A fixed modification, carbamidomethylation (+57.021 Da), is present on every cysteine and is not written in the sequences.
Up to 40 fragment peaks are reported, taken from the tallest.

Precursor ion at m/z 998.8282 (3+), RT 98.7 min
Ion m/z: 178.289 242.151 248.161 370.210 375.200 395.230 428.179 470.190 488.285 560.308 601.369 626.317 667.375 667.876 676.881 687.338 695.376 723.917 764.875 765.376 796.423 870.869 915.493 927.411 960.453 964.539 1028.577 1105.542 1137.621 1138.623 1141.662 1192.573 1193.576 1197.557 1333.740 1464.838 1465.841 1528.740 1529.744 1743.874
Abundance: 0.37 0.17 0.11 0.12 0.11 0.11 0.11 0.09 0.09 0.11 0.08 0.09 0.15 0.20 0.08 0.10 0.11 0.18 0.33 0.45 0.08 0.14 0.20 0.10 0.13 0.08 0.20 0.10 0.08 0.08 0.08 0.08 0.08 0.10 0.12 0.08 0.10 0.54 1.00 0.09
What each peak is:
* 375.200 = y3
* 488.285 = y4
* 601.369 = y5
* 915.493 = y8
* 1028.577 = y9
* 1141.662 = y10
* 870.869 = b15 2+
* 927.411 = b16 2+
* 1197.557 = b21 2+
* 1464.838 = y13-H2O
* 1465.841 = y13-NH3
* 470.190 = b5-H2O
Likeliest peptide: AADTEDEAKFSEW[Dioxidation]VELLLDQALLAER
ID confidence: 35%
Next best: nothing close

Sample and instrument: This one is from Escherichia coli. Recorded for this sample: fraction: peptide SEC fraction 6. enzyme=trypsin. Fragmentation by HCD; spectra measured on Orbitrap Fusion Lumos.